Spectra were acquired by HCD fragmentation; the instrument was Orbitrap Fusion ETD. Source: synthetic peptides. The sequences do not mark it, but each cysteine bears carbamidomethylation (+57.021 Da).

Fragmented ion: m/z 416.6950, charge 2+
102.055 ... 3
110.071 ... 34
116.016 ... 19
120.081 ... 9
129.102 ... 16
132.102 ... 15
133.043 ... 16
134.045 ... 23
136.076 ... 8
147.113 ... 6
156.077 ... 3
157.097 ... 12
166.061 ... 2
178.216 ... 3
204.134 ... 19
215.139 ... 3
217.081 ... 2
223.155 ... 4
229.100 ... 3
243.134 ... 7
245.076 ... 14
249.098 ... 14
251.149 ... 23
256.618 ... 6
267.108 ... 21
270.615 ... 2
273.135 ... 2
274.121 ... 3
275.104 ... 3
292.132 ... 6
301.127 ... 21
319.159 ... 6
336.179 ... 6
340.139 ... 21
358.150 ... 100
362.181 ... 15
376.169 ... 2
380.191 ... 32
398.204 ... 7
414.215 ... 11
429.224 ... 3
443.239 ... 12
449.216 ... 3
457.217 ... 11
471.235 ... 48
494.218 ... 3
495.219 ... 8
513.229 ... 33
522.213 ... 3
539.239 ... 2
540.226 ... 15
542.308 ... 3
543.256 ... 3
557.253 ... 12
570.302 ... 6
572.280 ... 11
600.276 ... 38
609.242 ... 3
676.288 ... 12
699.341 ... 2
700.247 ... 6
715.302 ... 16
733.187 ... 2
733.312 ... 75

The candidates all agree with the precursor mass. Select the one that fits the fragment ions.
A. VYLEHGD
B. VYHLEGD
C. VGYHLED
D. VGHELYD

C
The number of matched b and y ions is 3 for A, 3 for B, 9 for C and 6 for D.

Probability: 99%
Annotation:
Imm-E	102.06
Imm-H	110.07
a2	129.10
y1	134.05
Imm-Y	136.08
b2	157.10
internal-LE-CO	215.14
internal-HL-CO	223.16
internal-LE	243.13
y2-H2O	245.08
internal-HL	251.15
internal-YH-CO	273.14
internal-YH	301.13
internal-GYH	358.15
internal-HLE-H2O	362.18
y3	376.17
internal-HLE	380.19
internal-YHL	414.22
a4	429.22
b4	457.22
internal-GYHL	471.24
y4-H2O	495.22
y4	513.23
a5	542.31
internal-YHLE	543.26
b5	570.30
y5	676.29
b6	699.34
y6-H2O	715.30
y6	733.31